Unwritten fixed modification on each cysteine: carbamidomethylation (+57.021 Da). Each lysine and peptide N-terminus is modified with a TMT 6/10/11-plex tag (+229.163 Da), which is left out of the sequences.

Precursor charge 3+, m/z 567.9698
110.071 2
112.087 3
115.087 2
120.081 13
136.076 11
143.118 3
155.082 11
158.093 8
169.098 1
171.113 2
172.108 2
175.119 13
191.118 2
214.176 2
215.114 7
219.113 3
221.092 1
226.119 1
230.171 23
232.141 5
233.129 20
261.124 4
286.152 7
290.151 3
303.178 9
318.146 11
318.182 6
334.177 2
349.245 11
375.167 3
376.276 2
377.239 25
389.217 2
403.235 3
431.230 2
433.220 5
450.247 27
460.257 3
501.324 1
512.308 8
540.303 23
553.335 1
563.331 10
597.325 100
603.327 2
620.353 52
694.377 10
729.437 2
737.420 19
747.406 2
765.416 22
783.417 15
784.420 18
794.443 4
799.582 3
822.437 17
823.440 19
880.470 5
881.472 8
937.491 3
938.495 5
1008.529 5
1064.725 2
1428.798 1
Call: FYGPAGPYGIFAGR
Est. probability: 99%
Calculated monoisotopic mass: 1700.8878 Da
Mass error: -0.1 ppm
Share of listed intensity explained: 87%
Bond coverage: 13 of 13
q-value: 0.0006
Taxon: Homo sapiens
Residues the ladder does not order: none
Labelled peaks:
Imm-R-NH3 112.087
Imm-F 120.081
Imm-Y 136.076
int GI-CO 143.118
int GP 155.082
y1-NH3 158.093
int PA 169.098
int GI 171.113
y1 175.119
int FA-CO 191.118
y2-NH3 215.114
int FA 219.113
int YG 221.092
int GPA 226.119
cleaved tag 230.171
y2 232.141
int PY-CO 233.129
int PY 261.124
y3-NH3 286.152
y3 303.178
int YGP 318.146
int GIF 318.182
int YGI 334.177
a1 349.245
int GPYG 375.167
b1 377.239
int GIFA 389.217
int PYGI 431.230
y4-NH3 433.220
y4 450.247
a2 512.308
b2 540.303
y5 563.331
b3 597.325
y6-NH3 603.327
y6 620.353
b4 694.377
a5 737.420
b5-H2O 747.406
b5 765.416
y7 783.417
a6 794.443
b6 822.437
y8 880.470
y9 937.491
y10 1008.529

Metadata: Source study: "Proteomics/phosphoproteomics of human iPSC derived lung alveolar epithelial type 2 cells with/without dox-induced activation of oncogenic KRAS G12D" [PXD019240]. Material from Homo sapiens was analysed. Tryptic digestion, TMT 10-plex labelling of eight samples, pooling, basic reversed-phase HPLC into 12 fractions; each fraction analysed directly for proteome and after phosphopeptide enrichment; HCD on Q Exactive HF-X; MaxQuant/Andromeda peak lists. Sample conditions: strain: iPSC line with NKX2-1 GFP and SFTPC tdTomato reporters; material: iPSC-derived alveolar epithelial type 2 cells; genotype: doxycycline-inducible KRAS G12D in AAVS1; extract: whole proteome; tmt mix: doxycycline vs vehicle. The protease used was trypsin. The spectra were recorded on Q Exactive HF-X. Fragment peaks have been charge-reduced to 1+ wherever their charge could be determined.